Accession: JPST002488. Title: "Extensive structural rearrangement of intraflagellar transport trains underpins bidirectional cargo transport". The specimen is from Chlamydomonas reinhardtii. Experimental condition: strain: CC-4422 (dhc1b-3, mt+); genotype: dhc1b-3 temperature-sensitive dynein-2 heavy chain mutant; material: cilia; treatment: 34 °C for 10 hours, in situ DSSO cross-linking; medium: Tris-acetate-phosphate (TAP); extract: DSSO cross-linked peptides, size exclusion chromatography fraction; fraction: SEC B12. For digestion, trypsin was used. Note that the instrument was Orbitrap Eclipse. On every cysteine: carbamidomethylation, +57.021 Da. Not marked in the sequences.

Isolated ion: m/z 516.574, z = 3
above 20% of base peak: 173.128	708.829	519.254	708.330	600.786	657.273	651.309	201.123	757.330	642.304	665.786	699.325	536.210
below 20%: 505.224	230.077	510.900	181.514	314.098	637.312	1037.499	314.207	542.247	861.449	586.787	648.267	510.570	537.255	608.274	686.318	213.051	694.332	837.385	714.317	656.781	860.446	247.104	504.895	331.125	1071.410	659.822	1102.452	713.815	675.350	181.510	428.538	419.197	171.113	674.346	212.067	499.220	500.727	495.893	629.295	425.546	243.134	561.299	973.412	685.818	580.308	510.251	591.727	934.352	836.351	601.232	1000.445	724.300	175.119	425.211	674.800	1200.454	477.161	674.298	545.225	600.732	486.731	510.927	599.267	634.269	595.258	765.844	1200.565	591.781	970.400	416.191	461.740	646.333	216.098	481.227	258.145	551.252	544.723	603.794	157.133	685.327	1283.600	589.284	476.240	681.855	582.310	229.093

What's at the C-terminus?
N (asparagine).

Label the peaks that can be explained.
y2 +NN (247.10) | y11(2+) (674.30) | b2 +SL (201.12) | b3 +L (314.21) | b5 +EH (580.31) | b8(2+) +DRA (461.74) | b9 +D (1037.50) | b9(2+) (519.25) | b10 +Y (1200.57) | b10(2+) (600.79) | b11(2+) +T (651.31) | b12(2+) +N (708.33) | y2-H2O (229.09) | y2-NH3 (230.08) | y3-NH3 (331.13) | y7-NH3 (836.35) | y9-NH3(2+) (544.72) | y11-NH3(2+) (665.79) | b9-H2O(2+) (510.25) | b10-H2O(2+) (591.78) | b11-H2O (1283.60) | b11-H2O(2+) (642.30) | b12-H2O(2+) (699.33) | a2 (173.13) | precursor-H2O(3+) (510.57) | precursor-NH3(3+) (510.90) | internal TN (216.10) | internal LE (243.13) | y11(2+) iso1 (674.80) | b12(2+) iso1 (708.83)

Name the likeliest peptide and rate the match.
SLLEHDRADYTNN
Certainty: confident
Competing matches: nothing close

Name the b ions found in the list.
b2, b3, b5, b8, b9, b10, b11 and b12.